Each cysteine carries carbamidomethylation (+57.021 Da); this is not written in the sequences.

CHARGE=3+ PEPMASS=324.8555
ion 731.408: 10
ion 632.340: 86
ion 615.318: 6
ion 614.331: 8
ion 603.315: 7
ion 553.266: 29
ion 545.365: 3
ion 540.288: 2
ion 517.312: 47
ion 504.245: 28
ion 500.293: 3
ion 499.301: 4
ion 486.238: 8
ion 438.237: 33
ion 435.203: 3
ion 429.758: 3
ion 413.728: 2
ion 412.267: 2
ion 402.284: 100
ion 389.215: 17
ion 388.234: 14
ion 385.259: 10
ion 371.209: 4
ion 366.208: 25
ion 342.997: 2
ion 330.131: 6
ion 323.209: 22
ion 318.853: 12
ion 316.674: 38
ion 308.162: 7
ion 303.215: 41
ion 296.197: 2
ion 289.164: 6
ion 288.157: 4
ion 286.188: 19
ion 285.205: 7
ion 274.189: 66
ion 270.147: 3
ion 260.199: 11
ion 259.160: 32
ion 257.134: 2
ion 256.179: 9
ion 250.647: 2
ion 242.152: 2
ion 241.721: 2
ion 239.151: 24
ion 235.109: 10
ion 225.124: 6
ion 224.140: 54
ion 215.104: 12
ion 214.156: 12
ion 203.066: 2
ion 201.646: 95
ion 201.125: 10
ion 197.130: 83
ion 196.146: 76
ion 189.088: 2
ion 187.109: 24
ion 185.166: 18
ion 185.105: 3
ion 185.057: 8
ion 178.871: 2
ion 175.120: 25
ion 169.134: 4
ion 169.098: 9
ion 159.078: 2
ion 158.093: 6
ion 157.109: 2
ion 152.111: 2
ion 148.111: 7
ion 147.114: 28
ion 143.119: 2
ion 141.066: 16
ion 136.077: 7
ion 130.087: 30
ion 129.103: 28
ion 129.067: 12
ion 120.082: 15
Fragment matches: 129.103 y1-H2O, 130.087 y1-NH3, 147.114 y1, 152.111 y2(2+), 187.109 internal VD-CO, 201.646 y3(2+), 214.156 a2, 215.104 internal VD, 224.140 b2-H2O, 225.124 b2-NH3, 242.152 b2, 250.647 y4-NH3(2+), 256.179 internal VR, 259.160 y4(2+), 285.205 y2-H2O, 286.188 y2-NH3, 303.215 y2, 308.162 y5-NH3(2+), 316.674 y5(2+), 318.853 prec-H2O(3+), 323.209 b3-H2O, 330.131 internal VDD, 366.208 y6(2+), 371.209 internal DVR, 385.259 y3-NH3, 402.284 y3, 413.728 b7(2+), 438.237 b4-H2O, 499.301 y4-H2O, 517.312 y4, 553.266 b5-H2O, 614.331 y5-H2O, 615.318 y5-NH3, 632.340 y5, 731.408 y6
Assignment: QLVDDVRK
Assignment confidence: 99%
Close rivals: none close
PTMs: none; Chemical formula: C41H73N13O14; Calculated mass: 971.5400 Da; Mass error: +4.8 ppm; Observed mass: 971.545 Da

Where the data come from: This sample is of Arabidopsis thaliana origin. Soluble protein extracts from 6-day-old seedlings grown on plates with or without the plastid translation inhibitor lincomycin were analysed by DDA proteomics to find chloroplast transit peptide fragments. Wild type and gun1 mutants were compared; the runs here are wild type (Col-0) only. Conditions of this sample: strain: Col-0; genotype: wild type; material: seedlings (cotyledons); treatment: lincomycin; time: 6 days after sowing; extract: soluble protein fraction. Proteins were cut into peptides with trypsin. Data acquired on Q Exactive.